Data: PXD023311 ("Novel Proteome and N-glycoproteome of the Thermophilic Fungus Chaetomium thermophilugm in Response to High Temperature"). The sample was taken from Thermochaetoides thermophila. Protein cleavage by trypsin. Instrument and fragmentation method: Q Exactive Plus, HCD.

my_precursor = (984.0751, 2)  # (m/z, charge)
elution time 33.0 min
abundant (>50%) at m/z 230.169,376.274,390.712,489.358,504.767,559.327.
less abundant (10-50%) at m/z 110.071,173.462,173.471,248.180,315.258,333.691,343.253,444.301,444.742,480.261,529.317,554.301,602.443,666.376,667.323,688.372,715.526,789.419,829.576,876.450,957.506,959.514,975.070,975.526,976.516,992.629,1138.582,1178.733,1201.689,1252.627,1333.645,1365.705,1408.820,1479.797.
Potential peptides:
1. [+229.1629]-LTDETSVYNLILK[+229.1629], probability 99%
Modified residues: a TMT 6/10/11-plex tag on the N-terminus and a TMT 6/10/11-plex tag on K13
Molecular formula: C84[13C]8H153N17[15N]2O27
Calculated mass: 1966.1392 Da
Precursor mass error: -1.8 ppm
Bond coverage: 12 of 12
Source protein: Eukaryotic translation initiation factor 3 subunit C (NIP1, G0SFL2)
Position in protein: 399-411
Species: Chaetomium thermophilum
Observed mass: 1966.136 Da
Order not shown by the fragments: none
Peak assignments:
376.27 → y1
489.36 → y2
602.44 → y3
715.53 → y4
829.58 → y5
992.63 → y6
1178.73 → y8
1408.82 → y10
343.25 → b1
444.30 → b2
559.33 → b3
688.37 → b4
789.42 → b5
876.45 → b6
975.53 → b7
1138.58 → b8
1252.63 → b9
1365.71 → b10
957.51 → b7-H2O
315.26 → a1
975.07 → precursor-H2O^2
230.17 → cleaved tag